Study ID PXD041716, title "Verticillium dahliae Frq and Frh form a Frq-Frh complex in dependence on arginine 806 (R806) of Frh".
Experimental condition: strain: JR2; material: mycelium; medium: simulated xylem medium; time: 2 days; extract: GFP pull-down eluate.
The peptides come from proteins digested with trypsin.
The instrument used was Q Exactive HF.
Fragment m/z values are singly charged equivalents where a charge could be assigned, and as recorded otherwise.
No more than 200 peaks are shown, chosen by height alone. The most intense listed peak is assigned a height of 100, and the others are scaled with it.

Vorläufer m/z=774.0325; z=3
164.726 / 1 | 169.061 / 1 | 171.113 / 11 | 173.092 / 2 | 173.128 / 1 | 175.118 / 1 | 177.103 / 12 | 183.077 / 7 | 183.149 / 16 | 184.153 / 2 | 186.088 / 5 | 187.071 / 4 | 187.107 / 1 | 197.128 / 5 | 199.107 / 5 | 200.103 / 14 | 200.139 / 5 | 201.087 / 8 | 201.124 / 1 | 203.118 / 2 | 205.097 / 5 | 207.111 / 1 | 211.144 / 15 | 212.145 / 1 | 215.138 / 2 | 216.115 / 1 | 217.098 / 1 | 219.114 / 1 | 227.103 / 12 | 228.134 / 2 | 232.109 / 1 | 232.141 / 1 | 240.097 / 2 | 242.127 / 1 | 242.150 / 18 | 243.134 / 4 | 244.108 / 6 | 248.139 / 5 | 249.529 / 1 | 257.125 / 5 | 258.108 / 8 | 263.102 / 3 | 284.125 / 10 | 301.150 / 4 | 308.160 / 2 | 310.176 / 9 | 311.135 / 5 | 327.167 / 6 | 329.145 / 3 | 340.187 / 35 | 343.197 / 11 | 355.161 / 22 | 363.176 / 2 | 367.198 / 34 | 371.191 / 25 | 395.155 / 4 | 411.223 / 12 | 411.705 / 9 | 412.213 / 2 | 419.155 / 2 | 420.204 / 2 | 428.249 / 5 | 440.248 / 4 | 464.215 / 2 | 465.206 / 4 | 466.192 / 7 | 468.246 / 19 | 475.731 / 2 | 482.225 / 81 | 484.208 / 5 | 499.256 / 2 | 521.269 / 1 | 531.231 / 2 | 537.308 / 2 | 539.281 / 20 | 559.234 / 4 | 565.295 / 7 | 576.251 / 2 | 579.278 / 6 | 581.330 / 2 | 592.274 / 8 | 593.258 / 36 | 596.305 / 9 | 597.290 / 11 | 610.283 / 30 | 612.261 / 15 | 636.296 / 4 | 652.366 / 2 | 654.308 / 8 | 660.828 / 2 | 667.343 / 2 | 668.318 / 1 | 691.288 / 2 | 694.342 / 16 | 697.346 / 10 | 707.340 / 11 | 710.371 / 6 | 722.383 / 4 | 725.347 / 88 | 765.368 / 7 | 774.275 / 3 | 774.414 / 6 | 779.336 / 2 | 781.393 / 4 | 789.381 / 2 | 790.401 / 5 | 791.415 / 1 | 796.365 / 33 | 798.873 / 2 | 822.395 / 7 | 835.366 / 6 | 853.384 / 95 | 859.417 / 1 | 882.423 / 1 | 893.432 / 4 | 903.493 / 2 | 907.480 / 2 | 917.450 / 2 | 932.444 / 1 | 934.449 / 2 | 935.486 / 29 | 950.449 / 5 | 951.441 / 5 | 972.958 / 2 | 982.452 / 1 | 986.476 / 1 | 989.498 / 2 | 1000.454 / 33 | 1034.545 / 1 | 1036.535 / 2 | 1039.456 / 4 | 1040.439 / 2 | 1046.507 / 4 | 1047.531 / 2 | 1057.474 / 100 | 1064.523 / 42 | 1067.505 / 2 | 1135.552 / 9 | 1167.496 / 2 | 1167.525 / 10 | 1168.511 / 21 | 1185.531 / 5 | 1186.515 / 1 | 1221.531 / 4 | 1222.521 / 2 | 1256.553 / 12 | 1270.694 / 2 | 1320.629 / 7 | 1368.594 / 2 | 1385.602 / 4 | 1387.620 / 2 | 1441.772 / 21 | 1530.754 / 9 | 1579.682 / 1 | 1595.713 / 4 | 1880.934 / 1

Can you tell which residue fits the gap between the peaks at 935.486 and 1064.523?
Gap 129.037: glutamate (E), residue mass 129.043.

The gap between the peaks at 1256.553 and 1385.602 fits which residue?
Here the gap is 129.049, a match for glutamate (E) with its residue mass of 129.043.

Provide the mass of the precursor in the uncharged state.
2319.076 Da, i.e. (m/z − 1.00728) × 3.

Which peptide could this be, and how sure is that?
1. IGAEPEGAPLEAQGFGWQN[+0.9840]GYK (99%)

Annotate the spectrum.
310.176 = y2 | 367.198 = y3 | 482.225 = y4 | 610.283 = y5 | 796.365 = y6 | 853.384 = y7 | 1000.454 = y8 | 1057.474 = y9 | 1185.531 = y10 | 1256.553 = y11 | 1385.602 = y12 | 171.113 = b2 | 242.150 = b3 | 371.191 = b4 | 468.246 = b5 | 597.290 = b6 | 654.308 = b7 | 725.347 = b8 | 822.395 = b9 | 935.486 = b10 | 1064.523 = b11 | 1135.552 = b12 | 1320.629 = b14 | 464.215 = y4-H2O | 779.336 = y6-NH3 | 1040.439 = y9-NH3 | 1168.511 = y10-NH3 | 1368.594 = y12-NH3 | 789.381 = y14-H2O 2+ | 579.278 = b6-H2O | 636.296 = b7-H2O | 707.340 = b8-H2O | 1046.507 = b11-H2O | 343.197 = a4 | 440.248 = a5 | 697.346 = a8 | 1036.535 = a11 | 169.061 = internal-EG-H2O | 173.092 = internal-AE-CO | 177.103 = internal-GF-CO | 183.077 = internal-AE-H2O | 183.149 = internal-PL-CO | 186.088 = internal-QG | 187.071 = internal-EG | 199.107 = internal-EP-CO | 200.103 = internal-AQ | 201.087 = internal-AE | 205.097 = internal-GF | 211.144 = internal-PL | 215.138 = internal-LE-CO | 216.115 = internal-GW-CO | 227.103 = internal-EP | 240.097 = internal-GAE-H2O | 243.134 = internal-LE | 244.108 = internal-GW | 257.125 = internal-AQG | 258.108 = internal-GAE | 284.125 = internal-PEG | 311.135 = internal-EAQ-H2O | 329.145 = internal-EAQ | 340.187 = internal-PLE | 355.161 = internal-GAEP | 411.223 = internal-APLE | 539.281 = internal-PLEAQ | 565.295 = internal-PEGAPL | 596.305 = internal-PLEAQG | 184.153 = internal-PL-CO M+1

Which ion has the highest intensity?
m/z 1057.474 = y9; the last 9 residues (GFGWQNGYK), charge 1+.

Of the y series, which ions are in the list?
y2, y3, y4, y5, y6, y7, y8, y9, y10, y11 and y12.

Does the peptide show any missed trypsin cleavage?
Missed sites: 0.